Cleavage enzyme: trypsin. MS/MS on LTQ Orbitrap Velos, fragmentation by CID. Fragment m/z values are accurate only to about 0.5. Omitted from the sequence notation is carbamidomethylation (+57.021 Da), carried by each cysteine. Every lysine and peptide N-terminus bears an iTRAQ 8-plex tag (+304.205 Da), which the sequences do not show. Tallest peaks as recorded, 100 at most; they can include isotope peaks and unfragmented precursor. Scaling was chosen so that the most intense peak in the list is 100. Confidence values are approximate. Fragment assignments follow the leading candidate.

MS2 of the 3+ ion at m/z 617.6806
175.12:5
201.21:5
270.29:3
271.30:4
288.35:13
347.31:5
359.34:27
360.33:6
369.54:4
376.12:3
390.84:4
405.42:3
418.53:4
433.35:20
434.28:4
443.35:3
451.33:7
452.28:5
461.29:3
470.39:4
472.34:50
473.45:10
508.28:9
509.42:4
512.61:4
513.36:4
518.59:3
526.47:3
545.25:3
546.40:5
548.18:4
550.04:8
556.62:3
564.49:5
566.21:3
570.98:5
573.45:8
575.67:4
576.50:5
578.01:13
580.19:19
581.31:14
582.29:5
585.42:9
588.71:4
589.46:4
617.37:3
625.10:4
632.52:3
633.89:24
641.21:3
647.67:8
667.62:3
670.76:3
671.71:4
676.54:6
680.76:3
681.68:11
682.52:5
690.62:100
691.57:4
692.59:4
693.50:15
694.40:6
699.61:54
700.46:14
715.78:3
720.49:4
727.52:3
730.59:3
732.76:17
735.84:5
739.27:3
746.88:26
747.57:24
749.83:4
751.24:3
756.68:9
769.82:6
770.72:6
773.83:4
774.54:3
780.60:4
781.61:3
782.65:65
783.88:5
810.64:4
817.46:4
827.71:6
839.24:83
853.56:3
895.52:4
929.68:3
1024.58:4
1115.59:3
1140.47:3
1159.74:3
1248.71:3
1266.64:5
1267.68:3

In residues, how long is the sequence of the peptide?
13 amino acid residues.

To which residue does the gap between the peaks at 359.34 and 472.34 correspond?
The spacing of 113.00 matches leucine or isoleucine (L/I), whose residue mass is 113.08.

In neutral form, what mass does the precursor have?
Computed: 1850.020 Da. Method: (m/z − 1.00728) × 3.

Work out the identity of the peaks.
y1 +R (175.12), y2 +L (288.35), y3 +A (359.34), y4 +L (472.34), y5 +I (585.42), y6 +N (699.61), y7 +Q (827.71), b1 +Q (433.35), b3 +FL (693.50), b4 +S (780.60), b5 +D (895.52), b6 +E (1024.58), b8 +QN (1266.64), b8^2 (633.89), b9^2 +I (690.62), b10^2 +L (746.88), b11^2 +A (782.65), b12^2 +L (839.24), b9-H2O^2 (681.68), y10^2 or b2 (580.19), y3 13C (360.33), b1 13C (434.28), y4 13C (473.45), b3 13C (694.40), y6 13C (700.46), b8 13C (1267.68)

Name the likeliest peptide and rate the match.
1. QFLSDEQNILALR (confidence 0.99)